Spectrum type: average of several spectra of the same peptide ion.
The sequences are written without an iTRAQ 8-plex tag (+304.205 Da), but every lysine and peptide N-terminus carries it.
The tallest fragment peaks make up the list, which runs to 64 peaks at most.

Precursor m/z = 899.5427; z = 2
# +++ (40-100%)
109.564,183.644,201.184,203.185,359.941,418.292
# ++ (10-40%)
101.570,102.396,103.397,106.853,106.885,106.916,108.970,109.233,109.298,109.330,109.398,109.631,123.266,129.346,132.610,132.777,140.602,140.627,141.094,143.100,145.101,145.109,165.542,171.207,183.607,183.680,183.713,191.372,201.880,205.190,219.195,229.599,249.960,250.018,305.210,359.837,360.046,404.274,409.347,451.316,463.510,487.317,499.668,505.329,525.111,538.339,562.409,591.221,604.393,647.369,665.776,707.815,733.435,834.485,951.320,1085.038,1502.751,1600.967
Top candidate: LSVETLEALSK (confidence 99%)
Mods: only the fixed ones; Explained intensity: 18%; Bond coverage: 7 of 10; Organism: Arabidopsis thaliana; Order not shown by the fragments: L6-L9
Peaks accounted for: 451.32 is y1 +K, 538.34 is y2 +S, 647.37 is y9²⁺, 418.29 is b1 +L, 505.33 is b2 +S, 604.39 is b3 +V, 733.44 is b4 +E, 834.49 is b5 +T, 487.32 is b2-H2O, 305.21 is intact tag

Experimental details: The biological material was derived from Arabidopsis thaliana. Fragmentation = HCD.